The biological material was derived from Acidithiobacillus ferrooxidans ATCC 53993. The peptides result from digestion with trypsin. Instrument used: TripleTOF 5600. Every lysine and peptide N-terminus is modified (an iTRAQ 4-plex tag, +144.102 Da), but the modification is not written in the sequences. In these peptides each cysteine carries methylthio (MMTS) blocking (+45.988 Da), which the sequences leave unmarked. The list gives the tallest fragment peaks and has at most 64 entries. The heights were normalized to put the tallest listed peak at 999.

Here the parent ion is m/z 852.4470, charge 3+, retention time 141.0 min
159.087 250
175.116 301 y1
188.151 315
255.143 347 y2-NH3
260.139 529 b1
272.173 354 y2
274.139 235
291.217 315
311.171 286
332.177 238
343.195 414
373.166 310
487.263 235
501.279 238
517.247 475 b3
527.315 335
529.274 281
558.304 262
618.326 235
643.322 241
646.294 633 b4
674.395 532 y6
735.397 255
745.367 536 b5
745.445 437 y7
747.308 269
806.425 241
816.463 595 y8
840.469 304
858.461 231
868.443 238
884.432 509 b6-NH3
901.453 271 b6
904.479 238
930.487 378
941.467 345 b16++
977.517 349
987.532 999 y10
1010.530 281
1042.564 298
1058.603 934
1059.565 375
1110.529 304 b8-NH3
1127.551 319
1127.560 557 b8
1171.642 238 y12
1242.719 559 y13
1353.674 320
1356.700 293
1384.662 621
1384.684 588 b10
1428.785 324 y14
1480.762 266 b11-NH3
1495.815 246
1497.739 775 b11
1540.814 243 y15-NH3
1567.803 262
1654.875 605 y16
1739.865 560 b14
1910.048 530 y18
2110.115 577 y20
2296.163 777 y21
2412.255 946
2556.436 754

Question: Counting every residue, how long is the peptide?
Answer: A total of 22 residues.

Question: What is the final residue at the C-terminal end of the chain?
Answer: Arginine, i.e. R.

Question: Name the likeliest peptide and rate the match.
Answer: DWAEVRPEWALAGNAAFIAAPR (high)

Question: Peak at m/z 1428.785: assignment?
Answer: The identity of the m/z 1428.785 peak is y14: the last 14 residues (WALAGNAAFIAAPR), charge 1+.